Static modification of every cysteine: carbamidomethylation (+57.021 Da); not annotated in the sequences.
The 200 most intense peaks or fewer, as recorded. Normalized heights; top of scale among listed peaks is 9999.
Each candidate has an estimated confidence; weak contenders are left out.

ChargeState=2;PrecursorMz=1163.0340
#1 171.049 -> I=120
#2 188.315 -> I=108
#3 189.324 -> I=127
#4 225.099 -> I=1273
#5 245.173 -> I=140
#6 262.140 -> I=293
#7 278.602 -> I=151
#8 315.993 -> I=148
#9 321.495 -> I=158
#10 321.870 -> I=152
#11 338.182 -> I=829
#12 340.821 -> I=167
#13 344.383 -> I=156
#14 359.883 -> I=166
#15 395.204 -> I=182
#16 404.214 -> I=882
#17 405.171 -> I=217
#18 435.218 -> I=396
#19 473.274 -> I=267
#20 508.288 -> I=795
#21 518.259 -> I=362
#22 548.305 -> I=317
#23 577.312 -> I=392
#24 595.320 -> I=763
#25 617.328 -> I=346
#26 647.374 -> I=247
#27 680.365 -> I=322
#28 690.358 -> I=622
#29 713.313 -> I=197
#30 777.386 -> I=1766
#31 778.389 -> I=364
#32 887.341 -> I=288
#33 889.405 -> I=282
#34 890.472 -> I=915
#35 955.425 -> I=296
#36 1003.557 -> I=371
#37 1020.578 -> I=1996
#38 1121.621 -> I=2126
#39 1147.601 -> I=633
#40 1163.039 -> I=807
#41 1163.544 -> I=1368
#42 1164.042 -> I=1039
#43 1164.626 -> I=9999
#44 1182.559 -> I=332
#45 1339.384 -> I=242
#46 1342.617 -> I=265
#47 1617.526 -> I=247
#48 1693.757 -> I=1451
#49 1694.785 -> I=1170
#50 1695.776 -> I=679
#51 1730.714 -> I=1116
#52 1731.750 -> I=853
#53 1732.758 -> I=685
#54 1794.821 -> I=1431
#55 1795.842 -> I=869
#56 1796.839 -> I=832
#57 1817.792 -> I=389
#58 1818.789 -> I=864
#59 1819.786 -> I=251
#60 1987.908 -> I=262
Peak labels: 262.140 is y2+ | 404.214 is y4+ | 680.365 is y6+ | 955.425 is y8+ | 1182.559 is y10+ | 1817.792 is y15+ | 1987.908 is y17+ | 225.099 is b2+ | 338.182 is b3+ | 395.204 is b4+ | 508.288 is b5+ | 595.320 is b6+ | 777.386 is y7-H2O+ | 577.312 is b6-H2O+ | 1163.039 is parent++ | 778.389 is y7-H2O+ isotope | 1163.544 is parent++ isotope | 1164.042 is parent++ 2nd isotope
Proposed peptides:
  SHLGISPYQCNICDYIAADK: 0.99
Chemical formula: C100H153N27O33S2
Theoretical neutral mass: 2324.0566 Da
Matched intensity: 28%
Protein: Ras-responsive element-binding protein 1 (RREB1, Q92766)
Protein positions: 664-683
Species: Homo sapiens
Neutral mass: 2324.053 Da
Residues the ladder does not order: S1-H2, P7-C10, N11-I12, C13-D14, Y15-I16, D19-K20

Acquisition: The sample material stems from Homo sapiens. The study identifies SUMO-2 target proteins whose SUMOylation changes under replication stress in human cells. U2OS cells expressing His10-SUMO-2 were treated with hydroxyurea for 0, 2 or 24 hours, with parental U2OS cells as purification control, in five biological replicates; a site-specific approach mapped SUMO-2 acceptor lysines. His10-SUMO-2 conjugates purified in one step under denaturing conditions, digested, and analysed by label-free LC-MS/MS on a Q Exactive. Recorded for this sample: strain: U2OS; treatment: untreated; time: 0 h; extract: His10-SUMO-2 conjugate purification (denaturing). Protease: trypsin. The spectra were recorded with HCD fragmentation.